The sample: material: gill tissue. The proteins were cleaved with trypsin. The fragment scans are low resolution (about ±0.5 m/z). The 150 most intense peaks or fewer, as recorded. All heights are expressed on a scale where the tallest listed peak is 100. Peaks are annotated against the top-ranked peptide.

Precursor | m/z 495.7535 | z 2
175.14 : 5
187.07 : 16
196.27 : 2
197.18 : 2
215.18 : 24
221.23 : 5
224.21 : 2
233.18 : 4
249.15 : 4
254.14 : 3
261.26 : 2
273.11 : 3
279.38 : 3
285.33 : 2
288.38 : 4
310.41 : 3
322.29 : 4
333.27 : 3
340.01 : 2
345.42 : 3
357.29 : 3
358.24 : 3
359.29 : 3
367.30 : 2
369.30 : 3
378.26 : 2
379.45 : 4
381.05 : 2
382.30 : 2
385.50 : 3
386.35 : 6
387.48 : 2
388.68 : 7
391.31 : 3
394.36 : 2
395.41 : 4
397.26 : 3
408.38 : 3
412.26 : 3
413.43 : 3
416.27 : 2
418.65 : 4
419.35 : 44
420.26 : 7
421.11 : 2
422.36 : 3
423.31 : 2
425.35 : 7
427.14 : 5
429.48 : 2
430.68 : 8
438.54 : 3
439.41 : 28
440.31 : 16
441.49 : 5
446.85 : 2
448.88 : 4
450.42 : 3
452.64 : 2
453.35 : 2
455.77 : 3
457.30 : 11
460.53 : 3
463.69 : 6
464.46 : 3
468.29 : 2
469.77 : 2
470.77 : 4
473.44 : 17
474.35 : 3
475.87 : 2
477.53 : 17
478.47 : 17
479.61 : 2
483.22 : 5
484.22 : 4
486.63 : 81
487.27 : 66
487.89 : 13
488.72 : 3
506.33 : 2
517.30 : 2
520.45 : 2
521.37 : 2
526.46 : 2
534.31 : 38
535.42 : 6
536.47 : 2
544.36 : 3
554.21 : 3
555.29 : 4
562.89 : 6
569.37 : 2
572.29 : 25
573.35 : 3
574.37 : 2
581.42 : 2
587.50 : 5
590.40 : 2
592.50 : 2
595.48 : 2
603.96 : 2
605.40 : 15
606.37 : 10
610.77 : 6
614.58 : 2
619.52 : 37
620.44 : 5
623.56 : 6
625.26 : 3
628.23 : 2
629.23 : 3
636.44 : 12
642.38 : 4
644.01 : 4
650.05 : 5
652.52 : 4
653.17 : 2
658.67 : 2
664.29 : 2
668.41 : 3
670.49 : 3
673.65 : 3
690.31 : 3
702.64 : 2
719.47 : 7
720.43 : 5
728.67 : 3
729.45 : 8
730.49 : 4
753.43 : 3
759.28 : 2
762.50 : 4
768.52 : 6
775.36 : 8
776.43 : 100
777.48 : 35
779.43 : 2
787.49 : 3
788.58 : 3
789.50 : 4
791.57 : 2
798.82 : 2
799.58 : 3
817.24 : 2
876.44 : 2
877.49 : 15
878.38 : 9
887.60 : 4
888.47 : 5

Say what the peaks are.
175.14 (y1), 322.29 (y2), 419.35 (y3), 534.31 (y4), 605.40 (y5), 776.43 (y7), 877.49 (y8), 215.18 (b2), 386.35 (b4), 457.30 (b5), 572.29 (b6), 197.18 (b2-H2O), 555.29 (b6-NH3), 187.07 (a2), 439.41 (y8^2 or b5-H2O), 486.63 (precursor-H2O^2), 387.48 (b4 iso1), 420.26 (y3 iso1), 535.42 (y4 iso1), 573.35 (b6 iso1), 777.48 (y7 iso1), 878.38 (y8 iso1)

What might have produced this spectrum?
ITGNADPFR 99%

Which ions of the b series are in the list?
b2, b4, b5 and b6.

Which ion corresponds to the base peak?
The ion observed at m/z 776.43 is y7. It represents the last 7 residues (GNADPFR), charge 1+.